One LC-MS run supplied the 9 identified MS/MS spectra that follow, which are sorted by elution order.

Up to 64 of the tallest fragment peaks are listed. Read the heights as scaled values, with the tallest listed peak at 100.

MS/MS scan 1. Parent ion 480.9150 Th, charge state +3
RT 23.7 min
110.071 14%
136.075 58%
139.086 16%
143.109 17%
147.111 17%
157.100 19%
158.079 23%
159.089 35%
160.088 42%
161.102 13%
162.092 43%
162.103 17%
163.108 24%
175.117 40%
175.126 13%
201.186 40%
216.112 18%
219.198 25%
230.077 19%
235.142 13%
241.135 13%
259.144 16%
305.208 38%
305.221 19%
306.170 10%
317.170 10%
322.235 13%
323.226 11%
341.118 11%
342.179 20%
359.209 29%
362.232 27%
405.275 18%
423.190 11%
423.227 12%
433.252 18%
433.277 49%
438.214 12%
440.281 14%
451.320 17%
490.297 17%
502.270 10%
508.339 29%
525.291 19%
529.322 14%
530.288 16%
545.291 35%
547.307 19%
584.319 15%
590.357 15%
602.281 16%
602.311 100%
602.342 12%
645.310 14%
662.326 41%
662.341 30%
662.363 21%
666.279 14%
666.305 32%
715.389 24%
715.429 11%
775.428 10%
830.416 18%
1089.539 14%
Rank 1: [iTRAQ8plex]-QGGDLGWM[Oxidation]TR
ID confidence: 90%
Competing matches: nothing close
Precursor error: +6.8 ppm; Bonds covered: 6 of 9; Neutral mass: 1439.723 Da
Fragment matches: 159.089 (immonium W); 175.117 (y_1); 230.077 (int. GGD); 259.144 (y_2-NH3); 405.275 (a_1); 433.277 (b_1); 490.297 (b_2); 530.288 (b_3-NH3); 547.307 (b_3); 602.311 (y_5-CH4SO); 645.310 (b_4-NH3); 662.341 (b_4); 666.305 (y_5); 715.389 (y_6-CH4SO); 775.428 (b_5); 830.416 (y_7-CH4SO)

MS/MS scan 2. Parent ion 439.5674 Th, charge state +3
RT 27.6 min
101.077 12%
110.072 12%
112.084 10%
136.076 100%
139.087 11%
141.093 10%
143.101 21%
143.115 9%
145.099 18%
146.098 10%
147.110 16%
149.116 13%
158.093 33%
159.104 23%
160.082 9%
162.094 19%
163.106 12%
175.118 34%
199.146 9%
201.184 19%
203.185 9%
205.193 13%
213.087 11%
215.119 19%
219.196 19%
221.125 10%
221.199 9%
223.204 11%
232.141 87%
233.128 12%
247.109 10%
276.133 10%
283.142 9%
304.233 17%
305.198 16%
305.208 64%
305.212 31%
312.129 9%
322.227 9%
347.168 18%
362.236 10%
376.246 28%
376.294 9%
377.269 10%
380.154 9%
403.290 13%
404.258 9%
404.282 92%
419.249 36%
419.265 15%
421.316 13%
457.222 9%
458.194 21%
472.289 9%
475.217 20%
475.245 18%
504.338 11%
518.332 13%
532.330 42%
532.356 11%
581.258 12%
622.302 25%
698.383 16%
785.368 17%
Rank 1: [iTRAQ8plex]-VQYFQDGR
ID confidence: 99%
Competing matches: nothing close
Precursor error: -1.8 ppm; Bonds covered: 7 of 7; Neutral mass: 1315.680 Da
Fragment matches: 136.076 (immonium Y); 158.093 (y_1-NH3); 175.118 (y_1); 232.141 (y_2); 276.133 (int. FQ); 305.212 (whole tag); 347.168 (y_3); 404.282 (b_1); 457.222 (y_4-H2O); 458.194 (y_4-NH3); 475.217 (y_4); 504.338 (a_2); 532.330 (b_2); 622.302 (y_5); 785.368 (y_6)

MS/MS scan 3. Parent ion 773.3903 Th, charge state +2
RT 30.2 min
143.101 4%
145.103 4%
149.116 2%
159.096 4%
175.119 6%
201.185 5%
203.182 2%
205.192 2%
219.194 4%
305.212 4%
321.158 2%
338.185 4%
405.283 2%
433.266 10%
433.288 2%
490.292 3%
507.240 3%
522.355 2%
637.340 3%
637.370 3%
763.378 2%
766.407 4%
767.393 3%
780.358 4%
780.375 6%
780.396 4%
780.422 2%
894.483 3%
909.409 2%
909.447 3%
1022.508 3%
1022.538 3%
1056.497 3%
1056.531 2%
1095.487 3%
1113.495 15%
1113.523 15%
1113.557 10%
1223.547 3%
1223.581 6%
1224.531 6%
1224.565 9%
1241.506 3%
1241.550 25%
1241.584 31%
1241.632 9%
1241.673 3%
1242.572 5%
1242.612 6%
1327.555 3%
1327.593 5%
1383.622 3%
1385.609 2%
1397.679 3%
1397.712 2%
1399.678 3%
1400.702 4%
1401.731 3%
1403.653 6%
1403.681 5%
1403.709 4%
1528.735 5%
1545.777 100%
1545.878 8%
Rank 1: [iTRAQ8plex]-QGFEQQWYR
ID confidence: 99%
Competing matches: nothing close
Precursor error: -1.2 ppm; Bonds covered: 7 of 8; Neutral mass: 1544.766 Da
Fragment matches: 175.119 (y_1); 305.212 (whole tag); 321.158 (y_2-NH3); 338.185 (y_2); 405.283 (a_1); 433.266 (b_1); 490.292 (b_2); 507.240 (y_3-NH3); 637.370 (b_3); 766.407 (b_4); 780.375 (y_5); 909.409 (y_6); 1022.508 (b_6); 1056.497 (y_7); 1095.487 (y_8-H2O); 1113.523 (y_8); 1545.777 (parent)

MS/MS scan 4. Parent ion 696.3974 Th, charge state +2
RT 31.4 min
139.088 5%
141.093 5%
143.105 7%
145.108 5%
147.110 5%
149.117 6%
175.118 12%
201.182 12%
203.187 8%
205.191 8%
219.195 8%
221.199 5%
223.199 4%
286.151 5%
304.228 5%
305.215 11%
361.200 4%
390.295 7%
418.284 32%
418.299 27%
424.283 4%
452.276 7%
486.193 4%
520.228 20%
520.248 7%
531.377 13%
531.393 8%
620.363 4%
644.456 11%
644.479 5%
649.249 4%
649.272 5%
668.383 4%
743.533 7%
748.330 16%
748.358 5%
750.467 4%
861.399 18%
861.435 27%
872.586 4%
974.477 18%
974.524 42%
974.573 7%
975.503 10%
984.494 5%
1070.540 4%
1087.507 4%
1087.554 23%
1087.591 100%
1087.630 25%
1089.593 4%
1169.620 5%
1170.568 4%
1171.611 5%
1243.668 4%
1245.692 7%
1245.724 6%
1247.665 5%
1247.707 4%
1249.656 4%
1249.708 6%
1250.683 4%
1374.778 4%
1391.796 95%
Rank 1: [iTRAQ8plex]-LIIVEGC[Carbamidomethyl]QR
ID confidence: 99%
Competing matches: nothing close
Precursor error: -7.7 ppm; Bonds covered: 6 of 8; Neutral mass: 1390.780 Da
Fragment matches: 175.118 (y_1); 286.151 (y_2-NH3); 305.215 (whole tag); 390.295 (a_1); 418.299 (b_1); 520.228 (y_4); 531.377 (b_2); 644.456 (b_3); 649.272 (y_5); 743.533 (b_4); 748.330 (y_6); 861.435 (y_7); 872.586 (b_5); 974.524 (y_8); 1391.796 (parent)

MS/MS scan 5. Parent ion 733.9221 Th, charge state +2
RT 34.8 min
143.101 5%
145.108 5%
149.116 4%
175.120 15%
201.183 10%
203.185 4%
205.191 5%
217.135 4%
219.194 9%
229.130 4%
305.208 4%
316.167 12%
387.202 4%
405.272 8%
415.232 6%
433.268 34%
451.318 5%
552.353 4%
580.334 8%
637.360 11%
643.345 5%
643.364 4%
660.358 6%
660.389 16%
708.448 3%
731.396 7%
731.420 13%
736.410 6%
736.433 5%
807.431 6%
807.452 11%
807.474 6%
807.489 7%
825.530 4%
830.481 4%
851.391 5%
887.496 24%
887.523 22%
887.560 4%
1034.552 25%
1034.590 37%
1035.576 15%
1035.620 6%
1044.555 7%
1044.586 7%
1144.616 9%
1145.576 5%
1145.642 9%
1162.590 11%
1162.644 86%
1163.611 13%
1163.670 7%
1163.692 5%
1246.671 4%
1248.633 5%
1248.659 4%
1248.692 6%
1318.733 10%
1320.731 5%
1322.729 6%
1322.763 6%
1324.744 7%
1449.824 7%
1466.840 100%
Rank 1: [iTRAQ8plex]-QFGVAPFAVAR
ID confidence: 99%
Competing matches: nothing close
Precursor error: -3.5 ppm; Bonds covered: 6 of 10; Neutral mass: 1465.830 Da
Fragment matches: 175.120 (y_1); 229.130 (y_2-NH3); 316.167 (int. APF); 387.202 (int. APFA); 405.272 (a_1); 433.268 (b_1); 552.353 (a_2); 580.334 (b_2); 637.360 (b_3); 643.364 (y_6-NH3); 660.389 (y_6); 731.420 (y_7); 736.433 (b_4); 807.474 (b_5); 830.481 (y_8); 887.496 (b_6-NH3); 887.523 (y_9); 1034.552 (b_7-NH3); 1034.590 (y_10); 1466.840 (parent)

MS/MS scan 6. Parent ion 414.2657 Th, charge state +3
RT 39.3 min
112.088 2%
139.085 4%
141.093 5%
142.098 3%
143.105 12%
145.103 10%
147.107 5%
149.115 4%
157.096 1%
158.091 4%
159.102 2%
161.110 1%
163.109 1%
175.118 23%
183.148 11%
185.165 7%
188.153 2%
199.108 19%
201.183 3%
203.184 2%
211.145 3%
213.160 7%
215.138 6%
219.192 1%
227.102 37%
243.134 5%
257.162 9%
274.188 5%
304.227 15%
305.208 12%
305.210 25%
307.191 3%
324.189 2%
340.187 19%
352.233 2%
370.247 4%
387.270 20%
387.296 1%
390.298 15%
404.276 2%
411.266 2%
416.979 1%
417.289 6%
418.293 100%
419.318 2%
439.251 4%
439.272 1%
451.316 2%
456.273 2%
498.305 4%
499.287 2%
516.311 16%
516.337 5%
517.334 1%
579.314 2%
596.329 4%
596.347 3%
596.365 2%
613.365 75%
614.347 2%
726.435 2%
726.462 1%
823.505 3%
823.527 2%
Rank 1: [iTRAQ8plex]-LPLPELVR
ID confidence: 99%
Competing matches: nothing close
Precursor error: -8.4 ppm; Bonds covered: 7 of 7; Neutral mass: 1239.775 Da
Fragment matches: 112.088 (immonium R-NH3); 158.091 (y_1-NH3); 175.118 (y_1); 183.148 (int. PL-CO); 185.165 (int. LV-CO); 199.108 (int. PE-CO); 211.145 (int. PL); 213.160 (int. LV); 215.138 (int. EL-CO); 227.102 (int. PE); 243.134 (int. EL); 257.162 (y_2-NH3); 274.188 (y_2); 305.210 (whole tag); 307.191 (y_5 2+); 340.187 (int. LPE); 370.247 (y_3-NH3); 387.270 (y_3); 390.298 (a_1); 418.293 (b_1); 439.251 (int. PELV); 498.305 (y_4-H2O); 499.287 (y_4-NH3); 516.311 (y_4); 596.347 (y_5-NH3); 613.365 (y_5); 726.462 (y_6); 823.505 (y_7)

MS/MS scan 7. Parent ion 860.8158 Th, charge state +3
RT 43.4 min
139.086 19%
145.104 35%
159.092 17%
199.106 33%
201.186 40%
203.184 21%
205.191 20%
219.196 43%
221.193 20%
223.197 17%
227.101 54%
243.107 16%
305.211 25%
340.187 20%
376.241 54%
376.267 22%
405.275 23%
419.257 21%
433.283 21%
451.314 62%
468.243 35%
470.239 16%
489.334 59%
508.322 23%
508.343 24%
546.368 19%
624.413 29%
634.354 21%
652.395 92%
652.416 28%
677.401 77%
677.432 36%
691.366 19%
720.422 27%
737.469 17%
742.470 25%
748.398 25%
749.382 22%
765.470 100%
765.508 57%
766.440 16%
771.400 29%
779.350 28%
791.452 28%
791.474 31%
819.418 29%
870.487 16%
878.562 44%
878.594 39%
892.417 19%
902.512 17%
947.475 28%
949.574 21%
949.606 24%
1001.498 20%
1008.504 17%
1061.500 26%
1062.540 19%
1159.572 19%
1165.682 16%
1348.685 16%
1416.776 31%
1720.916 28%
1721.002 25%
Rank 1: [iTRAQ8plex]-ALYLIATNGTPELQNPEK[iTRAQ8plex]
ID confidence: 99%
Competing matches: nothing close
Precursor error: -6.4 ppm; Bonds covered: 9 of 17; Neutral mass: 2579.426 Da
Fragment matches: 305.211 (whole tag); 340.187 (int. PEL); 451.314 (y_1); 468.243 (int. PELQ); 489.334 (b_2); 624.413 (a_3); 652.395 (b_3); 677.401 (y_3); 765.470 (b_4); 791.452 (y_4); 878.562 (b_5); 949.606 (b_6); 1416.776 (y_10)

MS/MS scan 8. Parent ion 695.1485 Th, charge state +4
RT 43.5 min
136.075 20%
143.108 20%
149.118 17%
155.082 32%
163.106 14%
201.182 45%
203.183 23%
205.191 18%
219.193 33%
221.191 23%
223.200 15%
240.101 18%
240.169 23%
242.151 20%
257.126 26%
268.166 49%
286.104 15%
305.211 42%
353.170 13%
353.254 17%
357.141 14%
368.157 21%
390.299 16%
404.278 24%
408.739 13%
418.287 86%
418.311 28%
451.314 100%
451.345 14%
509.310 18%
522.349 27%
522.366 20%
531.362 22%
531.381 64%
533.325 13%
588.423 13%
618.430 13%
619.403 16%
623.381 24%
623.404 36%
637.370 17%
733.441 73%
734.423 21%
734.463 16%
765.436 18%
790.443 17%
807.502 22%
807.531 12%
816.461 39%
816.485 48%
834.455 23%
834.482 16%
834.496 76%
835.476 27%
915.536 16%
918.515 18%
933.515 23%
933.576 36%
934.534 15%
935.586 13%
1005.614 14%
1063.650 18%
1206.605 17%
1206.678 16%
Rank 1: [iTRAQ8plex]-LLSDTVASDPGILQQQLATAK[iTRAQ8plex]
ID confidence: 90%
Competing matches: nothing close
Precursor error: -5.3 ppm; Bonds covered: 9 of 20; Neutral mass: 2776.565 Da
Fragment matches: 268.166 (int. PGI); 305.211 (whole tag); 357.141 (int. SDPG); 390.299 (a_1); 451.314 (y_1); 509.310 (int. PGILQ); 522.349 (y_2); 531.381 (b_2); 623.404 (y_3); 637.370 (int. PGILQQ); 733.441 (b_4); 807.531 (y_5); 816.485 (b_5-H2O); 834.482 (b_5); 835.476 (y_13-NH3 2+); 915.536 (b_6-H2O); 935.586 (y_6); 1063.650 (y_7)

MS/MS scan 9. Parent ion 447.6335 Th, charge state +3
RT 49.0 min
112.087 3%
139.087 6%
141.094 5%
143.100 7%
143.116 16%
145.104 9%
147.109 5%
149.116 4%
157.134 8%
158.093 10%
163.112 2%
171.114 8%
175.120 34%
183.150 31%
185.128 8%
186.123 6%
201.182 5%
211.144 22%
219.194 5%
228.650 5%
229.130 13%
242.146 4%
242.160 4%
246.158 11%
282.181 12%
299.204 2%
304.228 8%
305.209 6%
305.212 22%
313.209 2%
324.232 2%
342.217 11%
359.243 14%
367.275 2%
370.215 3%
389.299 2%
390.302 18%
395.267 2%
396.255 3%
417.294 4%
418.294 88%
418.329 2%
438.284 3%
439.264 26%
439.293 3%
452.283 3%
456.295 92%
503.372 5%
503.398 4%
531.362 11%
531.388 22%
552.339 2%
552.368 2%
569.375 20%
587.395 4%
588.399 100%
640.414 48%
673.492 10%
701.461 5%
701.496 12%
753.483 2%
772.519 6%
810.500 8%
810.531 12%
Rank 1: [iTRAQ8plex]-LLGIALPLAR
ID confidence: 99%
Competing matches: nothing close
Precursor error: -5.3 ppm; Bonds covered: 9 of 9; Neutral mass: 1339.879 Da
Fragment matches: 112.087 (immonium R-NH3); 157.134 (int. IA-CO); 158.093 (y_1-NH3); 171.114 (int. LG); 175.120 (y_1); 183.150 (int. LP-CO); 185.128 (int. IA); 211.144 (int. LP); 228.650 (y_4 2+); 229.130 (y_2-NH3); 246.158 (y_2); 282.181 (int. ALP); 305.212 (whole tag); 324.232 (int. LPL); 342.217 (y_3-NH3); 359.243 (y_3); 390.302 (a_1); 395.267 (int. IALP); 418.294 (b_1); 438.284 (y_4-H2O); 439.264 (y_4-NH3); 456.295 (y_4); 531.388 (b_2); 569.375 (y_5); 588.399 (b_3); 640.414 (y_6); 673.492 (a_4); 701.496 (b_4); 772.519 (b_5); 810.531 (y_8)

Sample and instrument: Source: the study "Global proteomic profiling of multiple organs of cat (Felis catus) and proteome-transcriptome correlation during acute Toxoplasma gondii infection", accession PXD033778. The sample material stems from Felis catus. Experimental condition: time: 7 days post-infection. Digestion of the proteins employed trypsin. The mass spectrometer was TripleTOF 5600.